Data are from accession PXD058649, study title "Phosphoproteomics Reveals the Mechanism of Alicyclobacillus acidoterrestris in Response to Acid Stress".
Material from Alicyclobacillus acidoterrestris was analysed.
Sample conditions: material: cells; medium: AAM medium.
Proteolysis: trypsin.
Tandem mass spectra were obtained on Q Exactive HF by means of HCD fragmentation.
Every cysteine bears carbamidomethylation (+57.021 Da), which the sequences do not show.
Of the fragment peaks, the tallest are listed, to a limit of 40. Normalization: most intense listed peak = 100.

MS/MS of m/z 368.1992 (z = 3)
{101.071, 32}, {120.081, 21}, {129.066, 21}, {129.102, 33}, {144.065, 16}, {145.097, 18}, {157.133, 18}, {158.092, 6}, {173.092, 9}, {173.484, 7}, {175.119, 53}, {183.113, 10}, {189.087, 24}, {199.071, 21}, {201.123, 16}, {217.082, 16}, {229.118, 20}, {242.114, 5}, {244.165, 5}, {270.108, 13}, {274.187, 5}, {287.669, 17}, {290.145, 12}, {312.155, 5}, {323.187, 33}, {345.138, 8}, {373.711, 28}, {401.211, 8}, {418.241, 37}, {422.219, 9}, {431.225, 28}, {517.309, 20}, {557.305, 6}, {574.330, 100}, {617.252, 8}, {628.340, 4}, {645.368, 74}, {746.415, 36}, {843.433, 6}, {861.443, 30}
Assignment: GALDTAGVKDR
Assignment confidence: 0.99
Molecular formula: C45H79N15O17
Monoisotopic mass: 1101.5778 Da
Error: -1.9 ppm
Matched intensity: 83%
Backbone bonds with an ion: 9 of 10
Protein match: Small ribosomal subunit protein uS12 (rpsL, T0BYK5)
Location: 113-123
Precursor neutral mass: 1101.576 Da
Residues whose order the peaks leave open: G1-A2
Fragment ions:
- y1, 175.119
- y2, 290.145
- y3, 418.241
- y4, 517.309
- y5, 574.330
- y5++, 287.669
- y6, 645.368
- y6++, 323.187
- y7, 746.415
- y7++, 373.711
- y8, 861.443
- y8++, 431.225
- b2, 129.066
- y1-NH3, 158.092
- y3-NH3, 401.211
- y5-NH3, 557.305
- y6-NH3, 628.340
- y8-H2O, 843.433
- y8-H2O++, 422.219
- a2, 101.071
- internal TA-CO, 145.097
- internal TA, 173.092
- internal DT-CO, 189.087
- internal DT-H2O, 199.071
- internal LD-CO, 201.123
- internal DT, 217.082
- internal LD, 229.118
- internal DTAG, 345.138